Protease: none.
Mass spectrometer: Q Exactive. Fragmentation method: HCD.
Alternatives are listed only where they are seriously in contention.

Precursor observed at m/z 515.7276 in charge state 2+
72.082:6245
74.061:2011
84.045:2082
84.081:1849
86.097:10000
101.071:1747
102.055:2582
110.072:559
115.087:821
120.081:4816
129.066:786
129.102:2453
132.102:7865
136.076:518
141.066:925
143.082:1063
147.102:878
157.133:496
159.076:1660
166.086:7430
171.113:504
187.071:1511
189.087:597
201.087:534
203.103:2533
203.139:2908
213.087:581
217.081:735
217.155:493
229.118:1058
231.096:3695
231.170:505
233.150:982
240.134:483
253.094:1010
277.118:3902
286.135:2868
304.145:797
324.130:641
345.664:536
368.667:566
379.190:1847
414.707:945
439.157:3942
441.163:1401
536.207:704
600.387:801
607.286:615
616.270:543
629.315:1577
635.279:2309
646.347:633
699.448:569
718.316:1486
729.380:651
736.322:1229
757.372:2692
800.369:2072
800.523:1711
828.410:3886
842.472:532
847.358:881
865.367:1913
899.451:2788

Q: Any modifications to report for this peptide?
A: No, none.

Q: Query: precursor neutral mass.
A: Taking the proton mass 1.00728 off the m/z and then multiplying by 2 gives 1029.441 Da.

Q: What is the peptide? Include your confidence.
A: GEHDPVTEF [very high]

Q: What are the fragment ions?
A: {"y1": 166.086, "b2": 187.071, "b3": 324.130, "b4": 439.157, "b5": 536.207, "b6": 635.279, "b7": 736.322, "b7(2+)": 368.667, "b8": 865.367, "y2-18": 277.118, "b7-18": 718.316, "b8-18": 847.358, "a2": 159.076, "a6": 607.286, "Imm-V": 72.082, "Imm-T": 74.061, "Imm-E-18": 84.045, "Imm-E": 102.055, "Imm-H": 110.072, "Imm-F": 120.081}

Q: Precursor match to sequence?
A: Compared with the calculated m/z (515.7274), the error amounts to +0.3 ppm.

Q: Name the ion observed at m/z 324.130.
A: At m/z 324.130: b3, corresponding to the first 3 residues (GEH), charge 1+.